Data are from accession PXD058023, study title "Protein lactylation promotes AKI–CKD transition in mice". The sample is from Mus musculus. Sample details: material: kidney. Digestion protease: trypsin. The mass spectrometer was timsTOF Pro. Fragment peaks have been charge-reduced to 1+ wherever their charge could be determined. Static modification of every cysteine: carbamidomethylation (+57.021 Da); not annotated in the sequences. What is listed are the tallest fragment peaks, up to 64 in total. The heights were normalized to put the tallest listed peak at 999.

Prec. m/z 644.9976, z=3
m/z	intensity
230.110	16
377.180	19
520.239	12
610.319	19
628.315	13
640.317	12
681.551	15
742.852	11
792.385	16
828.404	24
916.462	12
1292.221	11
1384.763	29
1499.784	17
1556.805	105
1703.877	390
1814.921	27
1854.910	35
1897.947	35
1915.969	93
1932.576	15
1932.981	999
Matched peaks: 230.110 = b2; 377.180 = b3; 520.239 = internal FGDK(+72.02); 916.462 = y15++; 1384.763 = y11; 1499.784 = y12; 1556.805 = y13; 1703.877 = y14; 1814.921 = y15-NH3; 1932.981 = prec
Best candidate: TQFGDK(+72.02)IHNFGVIQEK
Assignment confidence: 0.35
Other candidates: none